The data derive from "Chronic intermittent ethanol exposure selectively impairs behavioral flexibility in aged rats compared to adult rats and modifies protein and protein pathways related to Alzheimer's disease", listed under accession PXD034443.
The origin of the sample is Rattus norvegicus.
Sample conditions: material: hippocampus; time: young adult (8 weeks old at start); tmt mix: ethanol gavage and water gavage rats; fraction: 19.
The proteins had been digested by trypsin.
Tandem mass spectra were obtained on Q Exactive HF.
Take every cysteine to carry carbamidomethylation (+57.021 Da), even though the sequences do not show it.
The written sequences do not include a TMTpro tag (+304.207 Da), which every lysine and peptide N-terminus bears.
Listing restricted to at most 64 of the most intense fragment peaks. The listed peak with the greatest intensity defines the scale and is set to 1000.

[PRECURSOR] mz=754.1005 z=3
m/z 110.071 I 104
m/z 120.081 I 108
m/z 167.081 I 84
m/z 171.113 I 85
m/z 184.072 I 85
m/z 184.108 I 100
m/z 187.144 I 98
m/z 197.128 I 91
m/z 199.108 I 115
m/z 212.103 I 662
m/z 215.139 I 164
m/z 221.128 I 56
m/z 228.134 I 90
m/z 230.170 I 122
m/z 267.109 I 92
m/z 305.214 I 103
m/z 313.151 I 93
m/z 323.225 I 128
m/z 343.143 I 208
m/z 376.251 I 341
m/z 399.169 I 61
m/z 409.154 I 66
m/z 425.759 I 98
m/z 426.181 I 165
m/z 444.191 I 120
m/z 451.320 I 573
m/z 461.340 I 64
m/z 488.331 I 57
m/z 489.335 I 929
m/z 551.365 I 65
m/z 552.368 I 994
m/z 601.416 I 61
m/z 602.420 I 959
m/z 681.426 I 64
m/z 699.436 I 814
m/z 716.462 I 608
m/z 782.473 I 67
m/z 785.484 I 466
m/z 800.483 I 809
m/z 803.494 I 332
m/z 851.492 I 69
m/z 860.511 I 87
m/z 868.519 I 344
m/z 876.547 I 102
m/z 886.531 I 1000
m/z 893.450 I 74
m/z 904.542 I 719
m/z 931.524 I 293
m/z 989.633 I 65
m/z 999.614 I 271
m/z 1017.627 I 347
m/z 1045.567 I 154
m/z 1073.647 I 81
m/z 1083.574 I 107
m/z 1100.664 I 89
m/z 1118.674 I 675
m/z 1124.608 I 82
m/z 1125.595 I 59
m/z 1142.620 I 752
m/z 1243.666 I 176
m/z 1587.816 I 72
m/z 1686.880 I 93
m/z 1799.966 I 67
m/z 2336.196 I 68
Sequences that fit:
1. AIINSTITPNMTFTK (prob. 99%)
Modifications: only the fixed ones | Calculated mass: 2259.2794 Da | Share of listed intensity explained: 86% | Backbone bonds with an ion: 14 of 14 | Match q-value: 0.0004 | Species: Rattus norvegicus | Observed mass: 2259.280 Da | Order not fixed by the main ion series: none
Interpreted peaks:
m/z 110.071 I 104 <n/a>
m/z 120.081 I 108 <immonium F>
m/z 167.081 I 84 <n/a>
m/z 171.113 I 85 <internal TP-CO>
m/z 184.072 I 85 <n/a>
m/z 184.108 I 100 <internal PN-CO>
m/z 187.144 I 98 <internal TI-CO>
m/z 197.128 I 91 <internal TI-H2O>
m/z 199.108 I 115 <internal TP>
m/z 212.103 I 662 <internal PN>
m/z 215.139 I 164 <internal TI>
m/z 221.128 I 56 <n/a>
m/z 228.134 I 90 <internal IN>
m/z 230.170 I 122 <n/a>
m/z 267.109 I 92 <n/a>
m/z 305.214 I 103 <cleaved tag>
m/z 313.151 I 93 <internal TPN>
m/z 323.225 I 128 <n/a>
m/z 343.143 I 208 <internal PNM>
m/z 376.251 I 341 <b_1>
m/z 399.169 I 61 <n/a>
m/z 409.154 I 66 <n/a>
m/z 425.759 I 98 <n/a>
m/z 426.181 I 165 <n/a>
m/z 444.191 I 120 <internal TPNM>
m/z 451.320 I 573 <y_1>
m/z 461.340 I 64 <a_2>
m/z 488.331 I 57 <n/a>
m/z 489.335 I 929 <b_2>
m/z 551.365 I 65 <n/a>
m/z 552.368 I 994 <y_2>
m/z 601.416 I 61 <n/a>
m/z 602.420 I 959 <b_3>
m/z 681.426 I 64 <y_3-H2O>
m/z 699.436 I 814 <y_3>
m/z 716.462 I 608 <b_4>
m/z 782.473 I 67 <y_4-H2O>
m/z 785.484 I 466 <b_5-H2O>
m/z 800.483 I 809 <y_4>
m/z 803.494 I 332 <b_5>
m/z 851.492 I 69 <n/a>
m/z 860.511 I 87 <n/a>
m/z 868.519 I 344 <n/a>
m/z 876.547 I 102 <a_6>
m/z 886.531 I 1000 <b_6-H2O>
m/z 893.450 I 74 <n/a>
m/z 904.542 I 719 <b_6>
m/z 931.524 I 293 <y_5>
m/z 989.633 I 65 <a_7>
m/z 999.614 I 271 <b_7-H2O>
m/z 1017.627 I 347 <b_7>
m/z 1045.567 I 154 <y_6>
m/z 1073.647 I 81 <n/a>
m/z 1083.574 I 107 <n/a>
m/z 1100.664 I 89 <b_8-H2O>
m/z 1118.674 I 675 <b_8>
m/z 1124.608 I 82 <y_7-H2O>
m/z 1125.595 I 59 <y_7-NH3>
m/z 1142.620 I 752 <y_7>
m/z 1243.666 I 176 <y_8>
m/z 1587.816 I 72 <n/a>
m/z 1686.880 I 93 <n/a>
m/z 1799.966 I 67 <n/a>
m/z 2336.196 I 68 <n/a>